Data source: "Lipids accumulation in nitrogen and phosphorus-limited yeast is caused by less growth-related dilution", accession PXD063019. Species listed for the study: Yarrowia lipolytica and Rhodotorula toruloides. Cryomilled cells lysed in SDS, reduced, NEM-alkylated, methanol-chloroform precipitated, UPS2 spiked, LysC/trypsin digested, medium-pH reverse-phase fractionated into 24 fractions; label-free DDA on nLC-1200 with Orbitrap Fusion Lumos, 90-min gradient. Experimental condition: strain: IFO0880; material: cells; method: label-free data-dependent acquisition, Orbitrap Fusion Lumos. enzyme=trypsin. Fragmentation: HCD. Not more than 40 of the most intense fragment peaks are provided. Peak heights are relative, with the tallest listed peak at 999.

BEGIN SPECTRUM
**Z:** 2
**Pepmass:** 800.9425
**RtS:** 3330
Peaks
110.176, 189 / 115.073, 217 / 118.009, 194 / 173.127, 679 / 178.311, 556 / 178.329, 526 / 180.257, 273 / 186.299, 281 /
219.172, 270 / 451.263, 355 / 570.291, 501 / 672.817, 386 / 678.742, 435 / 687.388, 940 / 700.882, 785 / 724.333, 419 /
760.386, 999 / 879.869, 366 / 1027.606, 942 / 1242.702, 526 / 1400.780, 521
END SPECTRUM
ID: TVGTSQGGLIHVIYR
Confidence: 0.90
Alternative assignments: -
Modified residues: none | Monoisotopic mass: 1599.8733 Da | Measured neutral mass: 1599.870 Da
Fragment matches: y9 at 1027.606 | y5 at 687.388 | y13(2+) at 700.882 | a2 at 173.127 | y11 at 1242.702 | y13 at 1400.780 | y3 at 451.263